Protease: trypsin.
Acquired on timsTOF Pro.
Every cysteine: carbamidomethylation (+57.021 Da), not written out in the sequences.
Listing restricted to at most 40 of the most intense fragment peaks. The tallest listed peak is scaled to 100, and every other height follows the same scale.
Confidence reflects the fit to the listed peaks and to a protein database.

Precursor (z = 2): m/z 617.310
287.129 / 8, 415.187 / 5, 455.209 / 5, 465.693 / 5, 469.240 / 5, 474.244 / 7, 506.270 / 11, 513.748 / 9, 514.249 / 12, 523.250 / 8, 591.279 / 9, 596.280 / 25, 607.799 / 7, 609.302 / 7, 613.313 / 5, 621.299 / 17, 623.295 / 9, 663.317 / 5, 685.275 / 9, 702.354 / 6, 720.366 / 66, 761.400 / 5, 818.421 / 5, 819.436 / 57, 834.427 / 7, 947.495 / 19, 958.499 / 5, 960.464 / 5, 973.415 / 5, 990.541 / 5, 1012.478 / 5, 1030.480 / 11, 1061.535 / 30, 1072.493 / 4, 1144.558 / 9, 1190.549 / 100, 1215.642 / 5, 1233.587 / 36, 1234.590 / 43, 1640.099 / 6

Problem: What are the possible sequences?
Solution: TANQVVDMISR [0.99]

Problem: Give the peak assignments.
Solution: {"b3": 287.129, "b4": 415.187, "y8²⁺": 474.244, "y4": 506.270, "y5": 621.299, "y6-H2O": 702.354, "y6": 720.366, "y7": 819.436, "y8": 947.495, "y9": 1061.535}

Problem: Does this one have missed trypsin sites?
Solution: No missed sites.

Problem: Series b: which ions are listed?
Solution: b3 and b4.

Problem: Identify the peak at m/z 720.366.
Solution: At m/z 720.366: y6, corresponding to the last 6 residues (VDMISR), charge 1+.